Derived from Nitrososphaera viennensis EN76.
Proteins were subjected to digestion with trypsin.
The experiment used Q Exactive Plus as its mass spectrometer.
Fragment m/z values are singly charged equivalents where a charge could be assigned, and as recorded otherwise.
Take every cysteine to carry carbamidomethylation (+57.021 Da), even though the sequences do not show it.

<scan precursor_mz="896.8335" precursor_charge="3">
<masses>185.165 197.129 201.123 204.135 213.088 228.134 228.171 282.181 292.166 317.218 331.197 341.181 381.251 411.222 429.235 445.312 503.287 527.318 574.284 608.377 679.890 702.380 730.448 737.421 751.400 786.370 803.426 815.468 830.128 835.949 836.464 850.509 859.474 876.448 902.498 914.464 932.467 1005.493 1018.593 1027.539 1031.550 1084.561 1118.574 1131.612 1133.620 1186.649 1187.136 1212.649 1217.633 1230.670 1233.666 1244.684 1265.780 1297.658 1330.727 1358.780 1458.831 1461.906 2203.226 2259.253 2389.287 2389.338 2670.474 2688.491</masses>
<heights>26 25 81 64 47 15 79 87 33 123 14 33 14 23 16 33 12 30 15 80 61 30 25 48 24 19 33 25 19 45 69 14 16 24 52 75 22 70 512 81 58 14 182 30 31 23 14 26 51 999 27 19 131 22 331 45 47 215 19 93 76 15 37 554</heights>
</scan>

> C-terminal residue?
K, lysine.

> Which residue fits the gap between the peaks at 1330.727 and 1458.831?
Peak-to-peak difference 128.104; matches lysine (K), residue mass 128.095.

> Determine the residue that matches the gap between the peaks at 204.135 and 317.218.
Gap 113.083: leucine or isoleucine (L/I), residue mass 113.084.

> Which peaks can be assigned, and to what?
201.123: b2
204.135: y2
213.088: internal PD
228.171: internal VK
282.181: b3-H2O
292.166: internal YK
317.218: y3
341.181: internal KPD
411.222: b4-H2O
429.235: b4
445.312: y4
503.287: internal FELL
574.284: internal PALEY
608.377: y5
679.890: y12^2
702.380: internal PALEYK
737.421: y6
830.128: y22^3
835.949: b15^2
850.509: y7
876.448: b8
1005.493: b9
1018.593: y9
1118.574: b10
1133.620: y10
1186.649: b21^2
1212.649: y11-H2O
1230.670: y11
1244.684: y22^2
1330.727: b12
1358.780: y12
1458.831: b13
2203.226: y19
2389.287: y21
2688.491: p

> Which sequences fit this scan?
LSVEGDKFELLVKPDPALEYKLGK (confidence 0.99)